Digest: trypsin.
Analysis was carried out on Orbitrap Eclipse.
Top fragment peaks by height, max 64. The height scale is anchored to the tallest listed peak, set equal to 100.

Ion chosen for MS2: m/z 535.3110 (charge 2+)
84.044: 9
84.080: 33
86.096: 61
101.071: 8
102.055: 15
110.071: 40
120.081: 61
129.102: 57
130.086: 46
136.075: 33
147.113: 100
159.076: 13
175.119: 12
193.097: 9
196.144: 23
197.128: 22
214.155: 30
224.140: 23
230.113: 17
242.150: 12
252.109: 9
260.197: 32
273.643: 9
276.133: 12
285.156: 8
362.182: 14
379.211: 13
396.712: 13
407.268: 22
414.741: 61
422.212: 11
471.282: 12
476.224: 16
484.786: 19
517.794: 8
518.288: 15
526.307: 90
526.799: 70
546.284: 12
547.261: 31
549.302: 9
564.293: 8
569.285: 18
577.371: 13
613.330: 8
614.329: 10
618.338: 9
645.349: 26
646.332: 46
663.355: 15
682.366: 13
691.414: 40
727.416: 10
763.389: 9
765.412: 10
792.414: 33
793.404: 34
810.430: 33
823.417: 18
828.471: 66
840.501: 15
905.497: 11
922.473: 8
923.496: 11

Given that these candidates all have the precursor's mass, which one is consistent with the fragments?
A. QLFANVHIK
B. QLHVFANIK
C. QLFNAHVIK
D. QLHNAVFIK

Candidate D. Series b and y, matched ions: 8 for A, 10 for B, 8 for C and 13 for D.

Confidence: confident
What each peak is: [(84.044, "immonium Q-NH3"), (84.080, "immonium K-NH3"), (86.096, "immonium L/I"), (101.071, "a(1)"), (110.071, "immonium H"), (120.081, "immonium F"), (129.102, "y(1)-H2O"), (130.086, "y(1)-NH3"), (147.113, "y(1)"), (214.155, "a(2)"), (224.140, "b(2)-H2O"), (242.150, "b(2)"), (252.109, "internal HN"), (260.197, "y(2)"), (273.643, "b(5)-H2O^2"), (285.156, "internal NAV"), (362.182, "b(3)-NH3"), (379.211, "b(3)"), (396.712, "b(7)-H2O^2"), (407.268, "y(3)"), (414.741, "y(7)^2"), (422.212, "internal HNAV"), (471.282, "y(8)^2"), (476.224, "b(4)-NH3"), (526.307, "prec-H2O^2"), (526.799, "prec-NH3^2"), (546.284, "b(5)-H2O"), (547.261, "b(5)-NH3"), (564.293, "b(5)"), (577.371, "y(5)"), (645.349, "b(6)-H2O"), (646.332, "b(6)-NH3"), (663.355, "b(6)"), (691.414, "y(6)"), (792.414, "b(7)-H2O"), (793.404, "b(7)-NH3"), (810.430, "b(7)"), (828.471, "y(7)"), (905.497, "b(8)-H2O")]